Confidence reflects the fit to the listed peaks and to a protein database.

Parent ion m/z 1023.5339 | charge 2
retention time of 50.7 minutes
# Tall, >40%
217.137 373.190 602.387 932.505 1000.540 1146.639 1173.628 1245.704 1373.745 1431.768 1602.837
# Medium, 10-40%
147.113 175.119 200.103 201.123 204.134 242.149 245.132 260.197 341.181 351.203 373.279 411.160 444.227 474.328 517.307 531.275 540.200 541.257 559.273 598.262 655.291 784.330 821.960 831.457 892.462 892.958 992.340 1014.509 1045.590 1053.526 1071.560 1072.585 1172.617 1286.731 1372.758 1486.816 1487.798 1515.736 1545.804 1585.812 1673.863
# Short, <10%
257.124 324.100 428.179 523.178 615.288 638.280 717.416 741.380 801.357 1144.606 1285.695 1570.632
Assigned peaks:
147.113 y1
260.197 y2
373.279 y3
474.328 y4
602.387 y6
717.416 y7
831.457 y8
932.505 y9
1045.590 y10
1146.639 y11
1245.704 y12
1431.768 y14
1545.804 y15
1602.837 y16
1673.863 y17
245.132 b2
373.190 b3
444.227 b4
615.288 b6
801.357 b8
1585.812 y16-NH3
892.462 y18-H2O++
892.958 y18-NH3++
598.262 b6-NH3
655.291 b7-NH3
784.330 b8-NH3
217.137 a2
200.103 QA internal
201.123 VT internal
242.149 IQ internal
257.124 QAG internal
Call: MIQAGNGEVTITNDGATILK [secure]
Modifications: none; Chemical formula: C86H148N24O31S; Calculated mass: 2045.0463 Da; Matched intensity: 62%; Protein's organism: Psylliodes chrysocephalus; Observed mass: 2045.053 Da; Order not fixed by the main ion series: M1-I2, G7-E8, G15-A16

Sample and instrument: Organism: Psylliodes chrysocephalus. The sample: material: whole body, adult females (pool of 4). Proteins were proteolysed with trypsin. Spectra were acquired by HCD fragmentation; the instrument was Q Exactive.